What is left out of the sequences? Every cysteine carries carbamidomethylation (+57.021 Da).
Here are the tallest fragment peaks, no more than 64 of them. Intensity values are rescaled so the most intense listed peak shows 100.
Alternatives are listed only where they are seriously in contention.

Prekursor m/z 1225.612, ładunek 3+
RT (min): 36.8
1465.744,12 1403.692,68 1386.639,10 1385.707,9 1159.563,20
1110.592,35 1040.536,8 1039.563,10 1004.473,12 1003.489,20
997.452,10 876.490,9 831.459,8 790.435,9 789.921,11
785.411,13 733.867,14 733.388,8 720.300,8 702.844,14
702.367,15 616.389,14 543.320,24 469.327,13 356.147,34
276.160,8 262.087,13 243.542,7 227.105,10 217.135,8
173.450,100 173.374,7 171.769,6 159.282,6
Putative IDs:
1. KAVGIFPYYAPEEIVYAGGM(ox)VPFGVW(diox)GGQGPIEK: low
Precursor neutral mass: 3673.814 Da
Interpreted peaks:
int PE	227.105
int GGM(ox)	262.087
y2	276.160
int PEE	356.147
y5	543.320
b6	616.389
y8	785.411
b14 2+	789.921
b8	876.490
y9	1003.489
b9	1039.563
b10	1110.592
y11	1159.563
y13-H2O	1385.707
y13	1403.692
b13	1465.744

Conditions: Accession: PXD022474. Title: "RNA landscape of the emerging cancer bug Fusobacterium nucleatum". Origin (species): Fusobacterium nucleatum subsp. nucleatum ATCC 23726. Sample details: strain: ATCC 23726. The protein sample was treated with trypsin for digestion. The mass spectrometer used was Orbitrap Fusion, with HCD as the fragmentation method.